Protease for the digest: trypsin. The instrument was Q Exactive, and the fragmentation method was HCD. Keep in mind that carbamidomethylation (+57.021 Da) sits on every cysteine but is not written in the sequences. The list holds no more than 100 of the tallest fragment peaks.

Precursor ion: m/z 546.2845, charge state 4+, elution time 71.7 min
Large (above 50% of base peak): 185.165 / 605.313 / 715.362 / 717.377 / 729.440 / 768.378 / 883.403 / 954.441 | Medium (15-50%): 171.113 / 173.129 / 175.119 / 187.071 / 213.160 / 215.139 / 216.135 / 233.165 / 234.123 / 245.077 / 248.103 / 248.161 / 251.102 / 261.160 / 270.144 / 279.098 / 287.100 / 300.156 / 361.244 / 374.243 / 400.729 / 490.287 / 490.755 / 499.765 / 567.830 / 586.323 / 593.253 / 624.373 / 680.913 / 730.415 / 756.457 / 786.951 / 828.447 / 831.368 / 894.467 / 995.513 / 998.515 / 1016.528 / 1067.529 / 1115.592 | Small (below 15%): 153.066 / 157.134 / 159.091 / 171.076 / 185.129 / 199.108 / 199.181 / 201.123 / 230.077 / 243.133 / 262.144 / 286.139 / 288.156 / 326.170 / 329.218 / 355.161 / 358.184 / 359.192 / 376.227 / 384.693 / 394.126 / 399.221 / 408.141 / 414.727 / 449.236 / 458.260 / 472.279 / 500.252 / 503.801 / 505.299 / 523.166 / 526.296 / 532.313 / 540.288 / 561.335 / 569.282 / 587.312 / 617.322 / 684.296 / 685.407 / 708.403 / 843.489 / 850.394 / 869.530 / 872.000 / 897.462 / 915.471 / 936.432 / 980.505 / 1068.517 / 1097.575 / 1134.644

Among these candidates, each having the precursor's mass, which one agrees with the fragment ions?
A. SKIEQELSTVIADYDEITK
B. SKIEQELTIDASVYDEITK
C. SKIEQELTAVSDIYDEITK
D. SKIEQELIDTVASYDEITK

Option A: SKIEQELSTVIADYDEITK. Matched b and y ions per candidate: 20 for A, 14 for B, 14 for C and 14 for D.

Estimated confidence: near certain
Assignments:
m/z 248.161: y2 +TK
m/z 361.244: y3 +I
m/z 490.287: y4 +E
m/z 605.313: y5 +D
m/z 768.378: y6 +Y
m/z 384.693: y6^2+
m/z 883.403: y7 +D
m/z 954.441: y8 +A
m/z 1067.529: y9 +I
m/z 216.135: b2 +SK
m/z 329.218: b3 +I
m/z 458.260: b4 +E
m/z 586.323: b5 +Q
m/z 715.362: b6 +E
m/z 358.184: b6^2+
m/z 828.447: b7 +L
m/z 414.727: b7^2+
m/z 915.471: b8 +S
m/z 1016.528: b9 +T
m/z 1115.592: b10 +V
m/z 472.279: y4-H2O
m/z 936.432: y8-H2O
m/z 199.108: b2-NH3
m/z 897.462: b8-H2O
m/z 449.236: b8-H2O^2+
m/z 998.515: b9-H2O
m/z 499.765: b9-H2O^2+
m/z 500.252: b9-NH3^2+
m/z 1097.575: b10-H2O
m/z 157.134: internal-IA-CO
m/z 173.129: internal-LS-CO
m/z 185.129: internal-IA
m/z 185.165: internal-VI-CO
m/z 187.071: internal-AD
m/z 201.123: internal-LS
m/z 213.160: internal-VI
m/z 215.139: internal-IT
m/z 243.133: internal-IE
m/z 245.077: internal-DE
m/z 251.102: internal-DY-CO
m/z 270.144: internal-STV-H2O
m/z 279.098: internal-DY
m/z 288.156: internal-STV
m/z 300.156: internal-IAD
m/z 394.126: internal-DYD
m/z 399.221: internal-VIAD
m/z 408.141: internal-YDE
m/z 523.166: internal-DYDE